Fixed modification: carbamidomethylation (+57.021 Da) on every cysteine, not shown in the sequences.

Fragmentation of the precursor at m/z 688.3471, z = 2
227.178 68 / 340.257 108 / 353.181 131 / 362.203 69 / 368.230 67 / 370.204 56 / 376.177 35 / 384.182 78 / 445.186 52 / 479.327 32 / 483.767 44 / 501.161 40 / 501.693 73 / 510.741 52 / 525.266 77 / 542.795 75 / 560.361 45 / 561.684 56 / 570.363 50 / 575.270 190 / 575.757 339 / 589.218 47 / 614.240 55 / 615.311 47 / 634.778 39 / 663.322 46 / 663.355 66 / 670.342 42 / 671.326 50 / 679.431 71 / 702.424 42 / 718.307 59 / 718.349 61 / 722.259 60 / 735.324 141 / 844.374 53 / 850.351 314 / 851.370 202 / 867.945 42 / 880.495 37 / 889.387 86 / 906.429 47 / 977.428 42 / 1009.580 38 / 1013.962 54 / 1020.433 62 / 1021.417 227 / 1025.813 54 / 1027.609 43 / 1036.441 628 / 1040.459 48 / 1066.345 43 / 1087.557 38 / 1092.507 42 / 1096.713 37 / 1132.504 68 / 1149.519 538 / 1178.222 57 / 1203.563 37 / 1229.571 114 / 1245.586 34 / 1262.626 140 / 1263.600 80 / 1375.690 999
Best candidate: LIIWDSYTTNK + a sodium ion in place of a proton (+21.982 Da) (site open)
ID confidence: 90%
Peaks accounted for:
| m/z | ion |
|---|---|
| 362.20 | y(3) |
| 850.35 | y(7) |
| 1036.44 | y(8) |
| 1149.52 | y(9) |
| 575.27 | y(9)++ |
| 1262.63 | y(10) |
| 227.18 | b(2) |
| 340.26 | b(3) |
| 663.36 | b(5) |
| 1229.57 | b(10) |
| 1132.50 | y(9)-NH3 |
| 1245.59 | y(10)-NH3 |
| 1375.69 | precursor |

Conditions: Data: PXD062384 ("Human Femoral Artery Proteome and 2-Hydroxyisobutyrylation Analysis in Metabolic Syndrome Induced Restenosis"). This one is from Homo sapiens. The study examines how metabolic syndrome relates to restenosis after stenting in peripheral arterial disease, profiling the proteome and lysine 2-hydroxyisobutyrylation (Khib) in human femoral artery tissue. Whole-proteome and Khib-modified peptide analyses were performed on restenotic vessels from patients with and without metabolic syndrome. Proteins were cut into peptides with trypsin. Note that the instrument was timsTOF Pro. Fragments with a clear isotope pattern were recalculated as singly charged ions.